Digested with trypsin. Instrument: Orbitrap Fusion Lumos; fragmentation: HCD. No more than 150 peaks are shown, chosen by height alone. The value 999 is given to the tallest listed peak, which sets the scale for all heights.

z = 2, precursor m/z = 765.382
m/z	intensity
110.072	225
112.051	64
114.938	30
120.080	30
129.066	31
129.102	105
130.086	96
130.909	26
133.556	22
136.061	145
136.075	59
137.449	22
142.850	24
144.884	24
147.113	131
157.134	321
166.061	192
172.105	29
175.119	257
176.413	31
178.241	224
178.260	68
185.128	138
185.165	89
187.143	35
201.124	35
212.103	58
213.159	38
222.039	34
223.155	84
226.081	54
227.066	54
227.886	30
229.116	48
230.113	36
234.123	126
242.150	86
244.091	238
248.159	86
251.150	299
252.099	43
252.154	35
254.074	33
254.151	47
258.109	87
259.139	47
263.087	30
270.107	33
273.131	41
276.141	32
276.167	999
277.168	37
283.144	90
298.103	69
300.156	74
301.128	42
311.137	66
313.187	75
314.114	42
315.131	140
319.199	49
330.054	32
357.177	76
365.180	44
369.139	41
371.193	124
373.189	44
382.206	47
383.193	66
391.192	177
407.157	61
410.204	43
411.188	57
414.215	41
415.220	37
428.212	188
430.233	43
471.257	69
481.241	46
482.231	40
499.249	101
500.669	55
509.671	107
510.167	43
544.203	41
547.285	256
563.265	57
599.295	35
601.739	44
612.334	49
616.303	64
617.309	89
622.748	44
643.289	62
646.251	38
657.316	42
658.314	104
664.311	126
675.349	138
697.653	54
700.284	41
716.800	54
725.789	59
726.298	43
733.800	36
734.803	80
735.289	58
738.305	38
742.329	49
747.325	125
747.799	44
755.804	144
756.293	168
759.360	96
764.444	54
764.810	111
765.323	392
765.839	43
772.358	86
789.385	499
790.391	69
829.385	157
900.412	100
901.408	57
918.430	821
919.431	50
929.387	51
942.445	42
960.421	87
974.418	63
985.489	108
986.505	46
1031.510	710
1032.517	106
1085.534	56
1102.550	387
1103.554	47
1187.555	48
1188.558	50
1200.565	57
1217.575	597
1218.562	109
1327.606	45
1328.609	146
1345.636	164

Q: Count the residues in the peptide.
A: Its length is 14 residues.

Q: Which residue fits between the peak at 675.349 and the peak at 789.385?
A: Delta = 114.036; match: asparagine (N) (residue mass 114.043).

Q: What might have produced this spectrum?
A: ALQDALENQGVDTR - 0.99

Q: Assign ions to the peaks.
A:
m/z 175.12: y1+
m/z 276.17: y2+
m/z 391.19: y3+
m/z 547.29: y5+
m/z 675.35: y6+
m/z 789.39: y7+
m/z 918.43: y8+
m/z 1031.51: y9+
m/z 1102.55: y10+
m/z 1217.58: y11+
m/z 1345.64: y12+
m/z 185.13: b2+
m/z 313.19: b3+
m/z 428.21: b4+
m/z 499.25: b5+
m/z 612.33: b6+
m/z 259.14: y2-NH3+
m/z 658.31: y6-NH3+
m/z 772.36: y7-NH3+
m/z 900.41: y8-H2O+
m/z 1328.61: y12-NH3+
m/z 664.31: y12-H2O++
m/z 410.20: b4-H2O+
m/z 411.19: b4-NH3+
m/z 481.24: b5-H2O+
m/z 157.13: a2+
m/z 471.26: a5+
m/z 242.15: int(LQ)
m/z 244.09: int(QD)
m/z 300.16: int(DAL)
m/z 315.13: int(QDA)
m/z 357.18: int(LQD)
m/z 277.17: y2+ isotope
m/z 790.39: y7+ isotope
m/z 901.41: y8-H2O+ isotope
m/z 919.43: y8+ isotope
m/z 1032.52: y9+ isotope
m/z 1103.55: y10+ isotope